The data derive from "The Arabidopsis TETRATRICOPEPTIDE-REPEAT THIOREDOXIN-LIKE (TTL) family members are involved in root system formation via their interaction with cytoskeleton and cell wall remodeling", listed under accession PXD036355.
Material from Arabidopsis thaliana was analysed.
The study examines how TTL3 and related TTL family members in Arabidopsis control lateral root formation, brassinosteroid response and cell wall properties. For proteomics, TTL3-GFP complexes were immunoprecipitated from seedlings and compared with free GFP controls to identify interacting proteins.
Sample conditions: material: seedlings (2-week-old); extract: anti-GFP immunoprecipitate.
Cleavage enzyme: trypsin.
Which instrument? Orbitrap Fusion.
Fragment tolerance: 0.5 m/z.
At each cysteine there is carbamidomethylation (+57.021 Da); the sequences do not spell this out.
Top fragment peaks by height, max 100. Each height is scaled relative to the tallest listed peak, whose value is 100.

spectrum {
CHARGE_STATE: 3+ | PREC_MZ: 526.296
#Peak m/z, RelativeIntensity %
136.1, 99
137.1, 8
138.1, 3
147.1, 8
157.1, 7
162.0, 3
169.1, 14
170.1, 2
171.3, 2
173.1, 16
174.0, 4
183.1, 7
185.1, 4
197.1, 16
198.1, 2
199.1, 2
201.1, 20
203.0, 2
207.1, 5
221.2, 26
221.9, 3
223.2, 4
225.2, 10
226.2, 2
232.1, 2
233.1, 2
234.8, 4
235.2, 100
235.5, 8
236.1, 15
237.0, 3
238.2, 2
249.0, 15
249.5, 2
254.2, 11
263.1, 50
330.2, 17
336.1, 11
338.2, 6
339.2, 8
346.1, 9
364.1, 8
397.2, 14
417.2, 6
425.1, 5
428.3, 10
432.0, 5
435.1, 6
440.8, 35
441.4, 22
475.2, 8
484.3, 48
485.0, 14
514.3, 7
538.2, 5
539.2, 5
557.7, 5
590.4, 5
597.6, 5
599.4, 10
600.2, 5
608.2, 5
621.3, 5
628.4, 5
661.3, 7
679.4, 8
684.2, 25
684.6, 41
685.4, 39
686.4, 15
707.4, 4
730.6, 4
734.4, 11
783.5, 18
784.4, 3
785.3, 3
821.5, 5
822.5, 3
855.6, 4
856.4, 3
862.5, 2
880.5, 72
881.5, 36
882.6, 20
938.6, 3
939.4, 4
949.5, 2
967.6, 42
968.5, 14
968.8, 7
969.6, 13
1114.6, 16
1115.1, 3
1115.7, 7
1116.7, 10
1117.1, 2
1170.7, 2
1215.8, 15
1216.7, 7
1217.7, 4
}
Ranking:
#1 VYVTFSPVSISHIK [near certain, 99%]
Modifications: none; Formula: C75H117N17O20; Calculated monoisotopic mass: 1575.8661 Da; Matched intensity: 51%; Bond coverage: 10 of 13; Neutral mass: 1575.866 Da; Order taken from the database: V1-Y2, S9-I10, H12-I13
Peaks accounted for:
147.1  y1
397.2  y3
484.3  y4
684.6  y6
783.5  y7
880.5  y8
440.8  y8++
967.6  y9
1114.6  y10
1215.8  y11
263.1  b2
862.5  y8-H2O
599.4  y11-H2O++
679.4  b6-H2O
235.2  a2
136.1  Imm-Y
784.4  y7 M+1
881.5  y8 M+1
968.5  y9 M+1
1216.7  y11 M+1